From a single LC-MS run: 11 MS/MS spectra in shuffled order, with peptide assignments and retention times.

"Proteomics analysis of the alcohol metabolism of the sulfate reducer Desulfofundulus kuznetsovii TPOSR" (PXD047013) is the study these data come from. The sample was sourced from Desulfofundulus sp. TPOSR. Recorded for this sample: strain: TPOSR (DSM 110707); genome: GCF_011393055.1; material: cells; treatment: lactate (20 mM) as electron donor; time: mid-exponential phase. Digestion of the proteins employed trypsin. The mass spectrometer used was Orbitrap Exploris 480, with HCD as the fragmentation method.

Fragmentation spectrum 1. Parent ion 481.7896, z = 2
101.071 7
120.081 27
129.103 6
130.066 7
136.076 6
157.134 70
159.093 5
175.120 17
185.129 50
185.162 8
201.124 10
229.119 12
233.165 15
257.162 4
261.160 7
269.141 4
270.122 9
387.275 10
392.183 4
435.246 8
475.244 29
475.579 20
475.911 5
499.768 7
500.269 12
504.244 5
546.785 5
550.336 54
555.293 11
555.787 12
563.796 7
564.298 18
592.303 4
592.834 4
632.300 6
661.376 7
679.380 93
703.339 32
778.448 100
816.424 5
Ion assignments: 136.08 = imm Y, 157.13 = a2, 175.12 = y1, 185.13 = b2, 201.12 = int. VE-CO, 229.12 = int. VE, 257.16 = y2-NH3, 387.28 = y3, 392.18 = int. VEY, 550.34 = y4, 661.38 = y5-H2O, 679.38 = y5, 778.45 = y6
Peptide matches:
  ALVEYIVR	0.99
Recorded at 27.5 min

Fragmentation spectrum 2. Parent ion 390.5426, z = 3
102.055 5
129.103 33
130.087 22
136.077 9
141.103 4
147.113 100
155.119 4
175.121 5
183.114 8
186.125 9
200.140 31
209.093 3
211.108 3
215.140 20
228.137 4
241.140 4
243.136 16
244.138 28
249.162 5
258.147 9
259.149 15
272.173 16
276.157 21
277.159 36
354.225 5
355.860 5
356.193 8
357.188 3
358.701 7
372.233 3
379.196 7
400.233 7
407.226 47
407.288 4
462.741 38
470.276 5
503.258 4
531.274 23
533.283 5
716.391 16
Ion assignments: 102.06 = imm E, 175.12 = y1, 200.14 = a2, 211.11 = b2-NH3, 228.14 = b2, 272.17 = y2, 358.70 = y6++, 400.23 = y3, 407.23 = y7++, 462.74 = y8-H2O++, 531.27 = y4, 716.39 = y6
Peptide matches:
  NIEPGKMQPR	0.99
Recorded at 11.6 min

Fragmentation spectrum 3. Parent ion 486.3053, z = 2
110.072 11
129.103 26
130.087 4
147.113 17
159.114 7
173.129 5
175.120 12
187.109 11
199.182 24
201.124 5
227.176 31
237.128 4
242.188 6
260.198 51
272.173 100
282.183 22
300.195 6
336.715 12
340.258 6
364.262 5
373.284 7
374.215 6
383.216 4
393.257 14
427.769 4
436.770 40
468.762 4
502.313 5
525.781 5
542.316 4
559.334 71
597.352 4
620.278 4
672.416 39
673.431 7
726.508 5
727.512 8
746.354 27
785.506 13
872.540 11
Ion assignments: 159.11 = a2, 173.13 = int. SL-CO, 175.12 = y1, 187.11 = b2, 199.18 = int. LI-CO, 201.12 = int. SL, 227.18 = int. LI, 282.18 = b3-H2O, 300.20 = b3, 336.72 = y6++, 374.22 = y3, 393.26 = y7++, 427.77 = y8-H2O++, 436.77 = y8++, 502.31 = y4, 559.33 = y5, 672.42 = y6, 785.51 = y7, 872.54 = y8
Peptide matches:
  VSLIGKQAR	0.99
Recorded at 12.0 min

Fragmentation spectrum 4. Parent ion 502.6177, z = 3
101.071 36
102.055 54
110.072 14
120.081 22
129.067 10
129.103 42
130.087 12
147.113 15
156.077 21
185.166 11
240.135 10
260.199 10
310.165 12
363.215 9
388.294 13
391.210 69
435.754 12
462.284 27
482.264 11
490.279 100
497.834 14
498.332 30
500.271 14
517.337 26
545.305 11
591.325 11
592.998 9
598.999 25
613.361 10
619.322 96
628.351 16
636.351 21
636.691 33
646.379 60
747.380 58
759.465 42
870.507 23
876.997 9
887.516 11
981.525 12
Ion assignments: 101.07 = imm Q, 102.06 = imm E, 120.08 = imm F, 129.10 = y1-H2O, 130.09 = y1-NH3, 147.11 = y1, 260.20 = y2, 310.17 = b5++, 363.22 = a3, 388.29 = y3, 391.21 = b3, 435.75 = y7-NH3++, 462.28 = a4, 490.28 = b4, 500.27 = y8-NH3++, 517.34 = y4, 591.33 = a5, 619.32 = b5, 646.38 = y5, 747.38 = b6, 759.47 = y6, 887.52 = y7
Peptide matches:
  RSFVEQLEEKLK	0.99
Recorded at 30.7 min

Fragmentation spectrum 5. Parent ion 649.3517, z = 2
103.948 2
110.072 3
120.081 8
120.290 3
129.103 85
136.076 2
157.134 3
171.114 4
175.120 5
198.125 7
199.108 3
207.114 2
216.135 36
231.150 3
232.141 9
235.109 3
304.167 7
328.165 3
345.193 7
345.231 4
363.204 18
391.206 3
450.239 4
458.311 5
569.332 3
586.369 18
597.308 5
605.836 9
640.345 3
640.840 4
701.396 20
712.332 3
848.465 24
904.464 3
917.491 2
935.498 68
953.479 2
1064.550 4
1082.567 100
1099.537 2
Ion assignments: 120.08 = imm F, 171.11 = int. IG, 175.12 = y1, 198.13 = b2-H2O, 199.11 = b2-NH3, 207.11 = int. FS-CO, 216.14 = b2, 232.14 = y2, 235.11 = int. FS, 345.19 = b3-H2O, 363.20 = b3, 450.24 = b4, 458.31 = y4, 586.37 = y5, 597.31 = b5, 605.84 = y10++, 640.35 = p-H2O++, 640.84 = p-NH3++, 701.40 = y6, 712.33 = b6, 848.47 = y7, 917.49 = y8-H2O, 935.50 = y8, 953.48 = b8, 1064.55 = y9-H2O, 1082.57 = y9
Peptide matches:
  SKFSFDQIIGR	0.99
Recorded at 29.4 min

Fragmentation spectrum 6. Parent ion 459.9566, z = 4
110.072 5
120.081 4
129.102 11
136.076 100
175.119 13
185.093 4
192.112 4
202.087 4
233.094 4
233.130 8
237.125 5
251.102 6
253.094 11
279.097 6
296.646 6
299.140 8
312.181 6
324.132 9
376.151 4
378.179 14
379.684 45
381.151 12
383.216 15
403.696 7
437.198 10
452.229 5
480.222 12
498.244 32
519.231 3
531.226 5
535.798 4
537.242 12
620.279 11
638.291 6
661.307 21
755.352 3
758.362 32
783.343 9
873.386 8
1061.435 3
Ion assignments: 110.07 = imm H, 136.08 = imm Y, 175.12 = y1, 192.11 = y3++, 251.10 = int. YD-CO, 253.09 = b2, 279.10 = int. YD, 312.18 = y2, 324.13 = b3, 376.15 = int. YDP, 379.68 = y6++, 381.15 = b4, 383.22 = y3, 437.20 = y7++, 452.23 = a5, 480.22 = b5, 498.24 = y4, 519.23 = b6-H2O, 531.23 = b10-H2O++, 537.24 = b6, 620.28 = b7-H2O, 638.29 = b7, 661.31 = y5, 758.36 = y6, 783.34 = b8-H2O, 873.39 = y7, 1061.44 = b10-H2O
Peptide matches:
  DHAGVGTYYDPYDAHR	0.99
Recorded at 19.2 min

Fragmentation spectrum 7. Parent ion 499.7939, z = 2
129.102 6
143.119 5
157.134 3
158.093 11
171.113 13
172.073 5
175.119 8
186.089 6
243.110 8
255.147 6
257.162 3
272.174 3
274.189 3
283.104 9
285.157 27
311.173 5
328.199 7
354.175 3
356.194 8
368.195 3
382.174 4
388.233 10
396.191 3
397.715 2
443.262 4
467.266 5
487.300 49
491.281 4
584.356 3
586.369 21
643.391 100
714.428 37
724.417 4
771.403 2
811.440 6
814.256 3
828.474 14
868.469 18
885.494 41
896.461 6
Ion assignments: 143.12 = a2, 158.09 = y1-NH3, 171.11 = b2, 172.07 = int. GN, 175.12 = y1, 186.09 = int. NA, 243.11 = int. GNA, 257.16 = a3, 274.19 = y2, 285.16 = b3, 328.20 = a4, 356.19 = b4, 388.23 = y3, 396.19 = b5-NH3, 487.30 = y4, 491.28 = p-NH3++, 586.37 = y5, 643.39 = y6, 714.43 = y7, 811.44 = y8-NH3, 828.47 = y8, 868.47 = y9-NH3, 885.49 = y9
Peptide matches:
  LGNAGVVNVR	0.99
Recorded at 15.5 min

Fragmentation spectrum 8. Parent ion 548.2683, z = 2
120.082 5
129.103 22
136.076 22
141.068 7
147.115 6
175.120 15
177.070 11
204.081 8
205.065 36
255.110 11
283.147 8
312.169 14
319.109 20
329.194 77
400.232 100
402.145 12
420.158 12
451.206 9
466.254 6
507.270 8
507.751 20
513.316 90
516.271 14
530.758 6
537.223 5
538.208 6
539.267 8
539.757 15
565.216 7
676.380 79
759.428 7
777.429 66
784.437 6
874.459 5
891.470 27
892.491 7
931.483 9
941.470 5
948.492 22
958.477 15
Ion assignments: 136.08 = imm Y, 141.07 = b2-CH4SO, 175.12 = y1, 177.07 = a2, 205.07 = b2, 255.11 = b3-CH4SO, 312.17 = y3-NH3, 319.11 = b3, 329.19 = y3, 400.23 = y4, 402.15 = b4-H2O, 420.16 = b4, 513.32 = y5, 516.27 = p-CH4SO++, 539.27 = p-H2O++, 539.76 = p-NH3++, 676.38 = y6, 777.43 = y7, 891.47 = y8, 948.49 = y9
Peptide matches:
  M[Oxidation]GNTYIAPGR	0.99
Recorded at 12.9 min

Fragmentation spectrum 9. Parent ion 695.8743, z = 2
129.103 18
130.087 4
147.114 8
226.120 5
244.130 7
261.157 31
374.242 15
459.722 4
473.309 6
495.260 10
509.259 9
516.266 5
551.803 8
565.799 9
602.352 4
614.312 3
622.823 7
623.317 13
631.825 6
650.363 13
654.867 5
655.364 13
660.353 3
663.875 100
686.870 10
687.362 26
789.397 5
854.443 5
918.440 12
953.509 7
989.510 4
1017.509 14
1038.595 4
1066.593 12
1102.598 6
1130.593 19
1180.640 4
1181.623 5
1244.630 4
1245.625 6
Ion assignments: 129.10 = y1-H2O, 130.09 = y1-NH3, 147.11 = y1, 244.13 = y2-NH3, 261.16 = y2, 374.24 = y3, 459.72 = b7++, 473.31 = y4, 509.26 = b8++, 565.80 = b9++, 602.35 = y5, 614.31 = b10-NH3++, 622.82 = b10++, 660.35 = b5, 663.88 = p-CH4SO++, 686.87 = p-H2O++, 687.36 = p-NH3++, 789.40 = b6, 854.44 = b7-CH4SO, 918.44 = b7, 953.51 = b8-CH4SO, 989.51 = a8, 1017.51 = b8, 1066.59 = b9-CH4SO, 1102.60 = a9, 1130.59 = b9, 1180.64 = b10-CH4SO, 1244.63 = b10, 1245.63 = b10 isotope
Peptide matches:
  M[Oxidation]REKVEEVLNK	0.99
Recorded at 11.5 min

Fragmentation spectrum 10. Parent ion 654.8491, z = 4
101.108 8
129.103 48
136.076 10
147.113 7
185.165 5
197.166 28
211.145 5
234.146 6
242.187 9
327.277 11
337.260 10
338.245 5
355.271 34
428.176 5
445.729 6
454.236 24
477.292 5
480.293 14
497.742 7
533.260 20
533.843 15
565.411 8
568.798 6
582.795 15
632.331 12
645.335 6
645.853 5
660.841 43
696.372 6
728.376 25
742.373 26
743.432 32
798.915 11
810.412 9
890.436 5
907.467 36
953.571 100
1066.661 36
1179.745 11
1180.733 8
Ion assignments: 101.11 = imm K, 129.10 = y1-H2O, 136.08 = imm Y, 147.11 = y1, 185.17 = a2, 428.18 = int. PNTD, 454.24 = y8++, 480.29 = y4, 497.74 = b9++, 533.26 = b10++, 582.80 = b11++, 632.33 = b12++, 660.84 = b13++, 696.37 = y6, 742.37 = b14++, 798.92 = b15++, 810.41 = y7, 890.44 = y8-NH3, 907.47 = y8
Peptide matches:
  LVSYHEAGHAVVGYLLPNTDPVHK	0.99
Probable co-eluting peptide: KILPIPAIEVSK/2 at m/z 654.42, with 234.15 = y2, 242.19 = b2, 355.27 = b3, 565.41 = b5, 743.43 = y7, 953.57 = y9, 1066.66 = y10, 1179.75 = y11
Recorded at 27.2 min

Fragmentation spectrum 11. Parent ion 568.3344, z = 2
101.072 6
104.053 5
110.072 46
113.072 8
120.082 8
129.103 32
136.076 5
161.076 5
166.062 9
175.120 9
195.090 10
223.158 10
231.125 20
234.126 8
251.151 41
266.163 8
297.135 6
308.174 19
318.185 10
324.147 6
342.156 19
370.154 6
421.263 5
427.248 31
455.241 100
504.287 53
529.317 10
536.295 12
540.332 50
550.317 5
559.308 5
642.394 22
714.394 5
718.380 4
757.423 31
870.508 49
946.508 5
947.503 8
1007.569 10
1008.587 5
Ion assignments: 110.07 = imm H, 175.12 = y1, 266.16 = b2, 427.25 = y8-NH3++, 504.29 = y9++, 529.32 = y5, 642.39 = y6, 757.42 = y7, 870.51 = y8, 1007.57 = y9
Peptide matches:
  KHLDIGLSPR	0.99
Recorded at 15.0 min